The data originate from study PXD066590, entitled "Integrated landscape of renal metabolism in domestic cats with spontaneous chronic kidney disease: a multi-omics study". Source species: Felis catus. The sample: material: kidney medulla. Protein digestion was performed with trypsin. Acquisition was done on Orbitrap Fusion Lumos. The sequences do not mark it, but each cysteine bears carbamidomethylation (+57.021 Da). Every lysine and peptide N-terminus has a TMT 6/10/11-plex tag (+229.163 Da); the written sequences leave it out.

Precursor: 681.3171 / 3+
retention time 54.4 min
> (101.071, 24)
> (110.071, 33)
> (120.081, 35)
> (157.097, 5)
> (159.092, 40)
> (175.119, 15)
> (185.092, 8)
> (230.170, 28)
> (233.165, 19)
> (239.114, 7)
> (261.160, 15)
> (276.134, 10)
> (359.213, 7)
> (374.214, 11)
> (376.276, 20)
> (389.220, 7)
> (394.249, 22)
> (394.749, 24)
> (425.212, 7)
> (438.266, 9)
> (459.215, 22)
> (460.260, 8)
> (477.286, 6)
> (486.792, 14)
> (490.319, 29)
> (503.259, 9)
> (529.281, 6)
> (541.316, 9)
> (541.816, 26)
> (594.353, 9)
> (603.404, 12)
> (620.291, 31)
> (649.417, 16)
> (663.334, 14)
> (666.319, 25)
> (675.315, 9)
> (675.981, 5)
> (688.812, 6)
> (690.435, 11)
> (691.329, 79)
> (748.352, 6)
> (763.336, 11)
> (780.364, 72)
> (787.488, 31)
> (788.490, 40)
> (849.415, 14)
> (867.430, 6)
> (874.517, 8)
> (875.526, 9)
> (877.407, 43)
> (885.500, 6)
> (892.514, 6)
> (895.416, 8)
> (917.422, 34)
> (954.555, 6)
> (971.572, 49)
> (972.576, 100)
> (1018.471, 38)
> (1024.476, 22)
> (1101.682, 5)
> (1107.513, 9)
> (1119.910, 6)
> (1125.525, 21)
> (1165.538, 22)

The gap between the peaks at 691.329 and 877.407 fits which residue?
Peak-to-peak difference 186.078; matches tryptophan (W), residue mass 186.079.

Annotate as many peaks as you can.
m/z 175.119: y1 +R
m/z 374.214: y3 +QA
m/z 503.259: y4 +E
m/z 666.319: y5 +Y
m/z 780.364: y6 +N
m/z 917.422: y7 +H
m/z 459.215: y7++
m/z 1018.471: y8 +T
m/z 1165.538: y9 +F
m/z 359.213: b1 +E
m/z 460.260: b2 +T
m/z 620.291: b3 +C
m/z 691.329: b4 +A
m/z 877.407: b5 +W
m/z 1024.476: b6 +F
m/z 1125.525: b7 +T
m/z 688.812: b9++ +HN
m/z 763.336: y6-NH3
m/z 1107.513: b7-H2O
m/z 663.334: a4
m/z 849.415: a5
m/z 675.315: parent-H2O+++
m/z 239.114: internal TH
m/z 101.071: imm. Q
m/z 110.071: imm. H
m/z 120.081: imm. F
m/z 159.092: imm. W
m/z 230.170: cleaved tag

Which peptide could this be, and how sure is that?
ETCAWFTHNYEQAR
Estimated probability: 99%

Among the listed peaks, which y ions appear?
y1, y3, y4, y5, y6, y7, y8 and y9.

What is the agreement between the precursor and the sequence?
Taking 681.3178 as the calculated m/z, the error equals -1.0 ppm.

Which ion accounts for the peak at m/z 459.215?
m/z 459.215 is y7++: the last 7 residues (HNYEQAR), charge 2+.